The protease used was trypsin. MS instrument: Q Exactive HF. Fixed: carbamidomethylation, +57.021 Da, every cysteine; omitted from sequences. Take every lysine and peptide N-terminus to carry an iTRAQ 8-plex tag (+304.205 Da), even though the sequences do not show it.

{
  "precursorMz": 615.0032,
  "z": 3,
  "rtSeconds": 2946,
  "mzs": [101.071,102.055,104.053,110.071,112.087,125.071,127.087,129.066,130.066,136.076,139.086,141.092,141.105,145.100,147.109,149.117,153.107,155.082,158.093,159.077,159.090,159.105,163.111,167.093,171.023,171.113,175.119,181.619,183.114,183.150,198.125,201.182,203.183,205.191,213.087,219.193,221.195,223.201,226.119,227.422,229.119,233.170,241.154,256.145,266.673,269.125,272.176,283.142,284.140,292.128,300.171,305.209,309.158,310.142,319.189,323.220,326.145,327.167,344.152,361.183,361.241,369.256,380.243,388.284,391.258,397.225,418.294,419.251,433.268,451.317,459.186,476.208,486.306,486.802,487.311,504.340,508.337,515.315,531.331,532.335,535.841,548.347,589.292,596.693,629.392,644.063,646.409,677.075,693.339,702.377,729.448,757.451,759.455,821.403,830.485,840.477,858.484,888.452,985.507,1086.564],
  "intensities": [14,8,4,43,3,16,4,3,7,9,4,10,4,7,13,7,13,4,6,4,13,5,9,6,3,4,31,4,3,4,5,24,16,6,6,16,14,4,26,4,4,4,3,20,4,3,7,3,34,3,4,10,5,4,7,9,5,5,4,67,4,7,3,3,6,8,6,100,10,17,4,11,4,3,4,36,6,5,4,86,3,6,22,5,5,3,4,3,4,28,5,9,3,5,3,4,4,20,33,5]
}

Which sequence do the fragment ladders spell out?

Charge 3+ and m/z 615.0032 put the neutral mass of the precursor at 1841.988 Da.

y series | from C-terminus | start H2O + H+ (19.018):
y1 175.119: +156.101 = R
y? 361.183: +186.064 = a gap consistent with W, or A + D, or E + G
y? 476.208: +115.025 = D
y? 589.292: +113.084 = L/I
y? 702.377: +113.085 = L/I
y? 888.452: +186.075 = W
y? 985.507: +97.055 = P
y? 1086.564: +101.057 = T
MH+ exceeds the last y ion by 756.43, corresponding to an unread stretch

We read the b series from the N-terminus, starting from a proton (1.007):
b1 419.251: +418.244 = N with the terminal +304.21
b2 532.335: +113.084 = L/I
b3 629.392: +97.057 = P
b4 757.451: +128.059 = Q
b5 858.484: +101.033 = T

That gives NLPQTPWLLD[186.064 Da]R; these steps do not settle the rest. Each L may be isoleucine.

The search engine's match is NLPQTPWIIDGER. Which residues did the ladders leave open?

The gap of 186.064 is GE, calculated 186.064.
Peptide mass: 1841.994 Da (calculated).

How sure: very strong
Ion assignments:
175.119 y1
361.183 y3
476.208 y4
589.292 y5
702.377 y6
888.452 y7
985.507 y8
1086.564 y9
419.251 b1
532.335 b2
629.392 b3
757.451 b4
858.484 b5
158.093 y1-17
344.152 y3-17
459.186 y4-17
515.315 b2-17
840.477 b5-18
391.258 a1
504.340 a2
198.125 internal-PQ-28
226.119 internal-PQ
229.119 internal-ID
256.145 internal-PW-28
272.176 internal-WI-28
284.140 internal-PW
300.171 internal-WI
309.158 internal-PQT-18
327.167 internal-PQT
397.225 internal-PWI
101.071 Imm-Q
102.055 Imm-E
112.087 Imm-R-17
159.090 Imm-W
305.209 cleaved tag